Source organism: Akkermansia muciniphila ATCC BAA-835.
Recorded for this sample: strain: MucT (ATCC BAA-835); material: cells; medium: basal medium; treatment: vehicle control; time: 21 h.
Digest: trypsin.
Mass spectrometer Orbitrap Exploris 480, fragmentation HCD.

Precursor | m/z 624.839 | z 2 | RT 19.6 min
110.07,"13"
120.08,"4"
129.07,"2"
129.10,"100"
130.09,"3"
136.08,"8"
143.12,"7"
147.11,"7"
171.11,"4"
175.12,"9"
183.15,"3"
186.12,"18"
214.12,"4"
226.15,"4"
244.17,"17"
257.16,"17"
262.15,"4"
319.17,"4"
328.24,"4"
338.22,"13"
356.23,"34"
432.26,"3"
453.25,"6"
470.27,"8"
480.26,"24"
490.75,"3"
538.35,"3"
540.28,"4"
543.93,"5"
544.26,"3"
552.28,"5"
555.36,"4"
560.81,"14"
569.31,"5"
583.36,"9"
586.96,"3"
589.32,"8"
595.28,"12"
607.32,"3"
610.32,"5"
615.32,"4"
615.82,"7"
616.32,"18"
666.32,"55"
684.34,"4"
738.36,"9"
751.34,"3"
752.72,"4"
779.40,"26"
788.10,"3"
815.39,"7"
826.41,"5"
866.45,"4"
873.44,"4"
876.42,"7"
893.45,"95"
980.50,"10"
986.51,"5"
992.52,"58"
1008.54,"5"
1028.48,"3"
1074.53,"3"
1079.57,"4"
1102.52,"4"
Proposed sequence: AGKVNIADSFAR
Conf.: almost certain, 99%
Monoisotopic mass: 1247.6622 Da
Share of listed intensity explained: 60%
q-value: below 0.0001
Precursor neutral mass: 1247.663 Da
Annotation:
y_1: 175.12
y_4: 480.26
y_5: 595.28
y_6: 666.32
y_7: 779.40
y_8: 893.45
y_9: 992.52
y_10++: 560.81
y_11++: 589.32
b_2: 129.07
b_3: 257.16
b_4: 356.23
b_5: 470.27
b_6: 583.36
y_8-NH3: 876.42
b_4-H2O: 338.22
b_5-NH3: 453.25
a_4: 328.24
a_6: 555.36
precursor-NH3++: 616.32
internal GK: 186.12
internal VN: 214.12
imm(F): 120.08